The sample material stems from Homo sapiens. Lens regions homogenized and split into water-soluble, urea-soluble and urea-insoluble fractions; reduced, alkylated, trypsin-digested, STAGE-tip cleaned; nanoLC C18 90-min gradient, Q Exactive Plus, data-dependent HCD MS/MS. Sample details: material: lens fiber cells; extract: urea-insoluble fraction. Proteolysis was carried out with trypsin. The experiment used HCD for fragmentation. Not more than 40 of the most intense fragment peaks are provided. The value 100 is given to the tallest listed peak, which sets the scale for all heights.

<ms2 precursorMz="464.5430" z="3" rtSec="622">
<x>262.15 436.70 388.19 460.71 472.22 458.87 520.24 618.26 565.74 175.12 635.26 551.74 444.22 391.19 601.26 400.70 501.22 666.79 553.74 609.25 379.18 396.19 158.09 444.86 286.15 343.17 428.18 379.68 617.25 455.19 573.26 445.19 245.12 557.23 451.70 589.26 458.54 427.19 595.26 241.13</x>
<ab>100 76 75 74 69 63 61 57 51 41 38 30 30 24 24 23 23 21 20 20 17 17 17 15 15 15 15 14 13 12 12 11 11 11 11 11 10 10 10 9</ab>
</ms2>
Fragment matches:
158.09  y_1-NH3
175.12  y_1
245.12  y_2-NH3
262.15  y_2
286.15  b_2
343.17  b_3
379.18  b_6 2+
391.19  y_3
396.19  y_6 2+
428.18  b_7-NH3 2+
436.70  b_7 2+
444.22  a_4
451.70  y_7-H2O 2+
455.19  b_4-NH3
458.54  precursor-H2O 3+
458.87  precursor-NH3 3+
460.71  y_7 2+
472.22  b_4
501.22  b_8 2+
520.24  y_4
553.74  y_9 2+
557.23  b_9-NH3 2+
565.74  b_9 2+
573.26  a_5
601.26  b_5
609.25  b_10 2+
617.25  y_5-H2O
618.26  y_10 2+
635.26  y_5
Potential peptides:
1) REGEERDEESR | 99%
Chemical formula: C52H86N20O25
Precursor error: -0.1 ppm
Share of listed intensity explained: 81%
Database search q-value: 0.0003
Source protein: Filensin (BFSP1, Q12934)
Protein positions: 560-570
Protein's organism: Homo sapiens
Precursor neutral mass: 1390.607 Da
Stretches of unproven order: none